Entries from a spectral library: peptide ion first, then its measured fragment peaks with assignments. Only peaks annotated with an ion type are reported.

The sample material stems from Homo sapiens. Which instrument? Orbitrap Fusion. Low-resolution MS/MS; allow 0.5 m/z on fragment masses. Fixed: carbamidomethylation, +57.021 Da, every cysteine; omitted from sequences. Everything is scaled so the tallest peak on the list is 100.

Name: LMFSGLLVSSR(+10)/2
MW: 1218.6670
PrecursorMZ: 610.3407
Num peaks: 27
120.10 29 immonium F
167.10 3 y1-H2O+
185.12 10 y1+
217.17 68 a2+
245.11 25 b2+
272.11 3 y2+
341.13 5 y3-H2O+
359.16 14 y3+
360.19 3 y3+ iso1
371.19 6 y7++
440.21 4 y4-H2O+
458.26 18 y4+
459.24 3 y4+ iso1
518.27 3 b5-H2O+
571.35 28 y5+
572.31 6 y5+ iso1
684.41 10 y6+
741.45 31 y7+
742.44 11 y7+ iso1
810.46 5 y8-H2O+
828.45 61 y8+
829.47 21 y8+ iso1
957.52 14 y9-H2O+
975.53 100 y9+
976.49 46 y9+ iso1
1106.56 11 y10+
1107.56 7 y10+ iso1
Estimated probability: 99%

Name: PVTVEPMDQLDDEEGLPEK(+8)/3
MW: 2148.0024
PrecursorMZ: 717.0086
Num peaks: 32
169.11 14 a2+
197.12 12 b2+
199.12 16 b4++
266.09 9 y2-H2O+
280.13 12 b3-H2O+
284.13 11 y2+
298.14 19 b3+
363.17 7 y3-H2O+
379.18 14 b4-H2O+
381.19 100 y3+
382.19 14 y3+ iso1
397.26 11 b4+
494.22 6 y4+
498.24 6 a5+
508.21 11 b5-H2O+
526.27 46 b5+
527.25 14 b5+ iso1
551.34 14 y5+
605.39 5 b6-H2O+
623.35 7 b6+
680.38 11 y6+
754.31 9 b7+
755.33 5 b7+ iso1
809.39 7 y7+
869.33 8 b8+
924.39 10 y8+
979.40 5 b9-H2O+
997.43 9 b9+
1039.38 22 y9+
1040.38 14 y9+ iso1
1152.47 9 y10+
1153.41 7 y10+ iso1
Estimated probability: 99%